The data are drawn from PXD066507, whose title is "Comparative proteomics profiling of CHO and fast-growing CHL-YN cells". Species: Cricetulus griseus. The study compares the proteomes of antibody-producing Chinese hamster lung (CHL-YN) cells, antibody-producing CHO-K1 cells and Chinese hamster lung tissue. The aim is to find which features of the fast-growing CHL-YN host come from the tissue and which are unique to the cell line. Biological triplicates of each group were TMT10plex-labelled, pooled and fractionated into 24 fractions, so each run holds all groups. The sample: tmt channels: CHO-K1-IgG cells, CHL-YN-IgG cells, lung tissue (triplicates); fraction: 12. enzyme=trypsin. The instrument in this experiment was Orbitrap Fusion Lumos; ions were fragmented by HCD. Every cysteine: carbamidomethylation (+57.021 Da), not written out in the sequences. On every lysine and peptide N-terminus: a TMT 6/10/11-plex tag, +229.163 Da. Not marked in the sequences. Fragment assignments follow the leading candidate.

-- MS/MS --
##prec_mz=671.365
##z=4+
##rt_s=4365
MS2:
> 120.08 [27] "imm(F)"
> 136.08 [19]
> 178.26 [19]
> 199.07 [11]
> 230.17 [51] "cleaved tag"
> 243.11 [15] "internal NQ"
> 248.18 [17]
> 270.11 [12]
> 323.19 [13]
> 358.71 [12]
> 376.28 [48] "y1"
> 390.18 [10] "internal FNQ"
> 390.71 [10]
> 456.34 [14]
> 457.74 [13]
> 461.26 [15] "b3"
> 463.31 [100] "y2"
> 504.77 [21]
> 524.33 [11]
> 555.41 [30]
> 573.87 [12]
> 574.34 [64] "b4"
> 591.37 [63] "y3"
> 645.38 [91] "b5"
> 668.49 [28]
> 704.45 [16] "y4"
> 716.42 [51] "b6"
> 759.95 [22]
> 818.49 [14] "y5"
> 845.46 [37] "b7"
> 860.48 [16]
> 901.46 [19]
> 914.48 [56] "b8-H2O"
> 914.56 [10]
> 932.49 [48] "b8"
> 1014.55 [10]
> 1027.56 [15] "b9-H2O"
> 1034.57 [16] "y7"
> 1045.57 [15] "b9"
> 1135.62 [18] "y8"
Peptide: SGSLAAESIFNQLTSENLQSK
Confidence: near certain, 99%
Mods: only the fixed ones | Share of listed intensity explained: 71% | Cleavages seen: 14 of 20 | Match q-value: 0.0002 | Residues whose order the peaks leave open: S1-S3, F10-L13, S15-E16